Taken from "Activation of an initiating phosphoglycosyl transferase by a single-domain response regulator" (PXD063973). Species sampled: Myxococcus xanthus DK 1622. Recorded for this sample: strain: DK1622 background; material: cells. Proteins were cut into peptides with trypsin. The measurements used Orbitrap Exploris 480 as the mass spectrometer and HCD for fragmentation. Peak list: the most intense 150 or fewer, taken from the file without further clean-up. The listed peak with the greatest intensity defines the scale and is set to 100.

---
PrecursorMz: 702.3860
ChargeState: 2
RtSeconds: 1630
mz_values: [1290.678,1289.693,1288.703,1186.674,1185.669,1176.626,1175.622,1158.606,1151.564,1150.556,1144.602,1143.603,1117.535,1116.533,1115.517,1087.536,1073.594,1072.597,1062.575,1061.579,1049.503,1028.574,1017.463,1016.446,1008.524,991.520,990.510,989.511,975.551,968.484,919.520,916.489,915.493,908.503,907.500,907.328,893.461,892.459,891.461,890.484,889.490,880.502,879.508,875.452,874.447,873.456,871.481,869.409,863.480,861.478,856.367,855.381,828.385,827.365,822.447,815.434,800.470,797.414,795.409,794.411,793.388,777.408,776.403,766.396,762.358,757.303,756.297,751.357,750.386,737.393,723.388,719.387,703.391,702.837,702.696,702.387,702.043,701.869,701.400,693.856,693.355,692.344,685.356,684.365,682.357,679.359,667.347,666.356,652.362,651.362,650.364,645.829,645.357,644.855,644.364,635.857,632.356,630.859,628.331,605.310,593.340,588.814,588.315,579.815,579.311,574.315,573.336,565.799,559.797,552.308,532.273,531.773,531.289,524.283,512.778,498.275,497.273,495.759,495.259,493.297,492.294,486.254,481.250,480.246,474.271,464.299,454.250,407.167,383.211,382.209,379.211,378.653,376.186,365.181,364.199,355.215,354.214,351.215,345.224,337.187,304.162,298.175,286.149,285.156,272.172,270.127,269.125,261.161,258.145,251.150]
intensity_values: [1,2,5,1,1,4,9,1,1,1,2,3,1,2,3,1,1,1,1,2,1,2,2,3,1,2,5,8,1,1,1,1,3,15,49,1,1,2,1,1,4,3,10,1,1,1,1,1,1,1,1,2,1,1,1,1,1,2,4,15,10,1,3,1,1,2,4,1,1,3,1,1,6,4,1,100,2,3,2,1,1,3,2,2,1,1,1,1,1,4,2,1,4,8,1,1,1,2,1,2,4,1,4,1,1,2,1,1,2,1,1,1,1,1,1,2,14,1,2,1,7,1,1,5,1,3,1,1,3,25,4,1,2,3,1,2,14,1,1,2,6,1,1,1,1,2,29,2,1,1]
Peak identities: 497.273 -> y5, 379.211 -> b4, 492.294 -> b5, 593.340 -> b6, 650.364 -> b7, 737.393 -> b8, 794.411 -> b9, 907.500 -> b10, 454.250 -> b10++, 1061.579 -> b12, 531.289 -> b12++, 1175.622 -> b13, 588.315 -> b13++, 1288.703 -> b14, 644.855 -> b14++, 382.209 -> y4-H2O, 480.246 -> y5-NH3, 1008.524 -> y11-NH3, 632.356 -> b7-H2O, 719.387 -> b8-H2O, 776.403 -> b9-H2O, 889.490 -> b10-H2O, 1158.606 -> b13-NH3, 579.311 -> b13-H2O++, 635.857 -> b14-H2O++, 351.215 -> a4, 464.299 -> a5, 879.508 -> a10, 702.387 -> precursor++, 251.150 -> int HI, 258.145 -> int SGI, 269.125 -> int PGN, 285.156 -> int GNL, 270.127 -> int PGN M+1, 383.211 -> y4-H2O M+1, 481.250 -> y5-NH3 M+1, 493.297 -> b5 M+1, 498.275 -> y5 M+1, 579.815 -> b13-H2O++ M+1, 588.814 -> b13++ M+1, 645.357 -> b14++ M+1, 777.408 -> b9-H2O M+1, 795.409 -> b9 M+1, 908.503 -> b10 M+1, 1062.575 -> b12 M+1, 1176.626 -> b13 M+1
Suggested sequence: GLAHITGSGIPGNLP
Confidence: 0.99
Alternative assignments: n/a
Elemental formula: C62H102N18O19
Monoisotopic mass: 1402.7569 Da
Precursor mass error: +0.4 ppm
Intensity explained: 65%
From protein: Phosphoribosylformylglycinamidine cyclo-ligase (purM, Q1D8V5)
Measured neutral mass: 1402.757 Da
Cleavage: one end was not made by the enzyme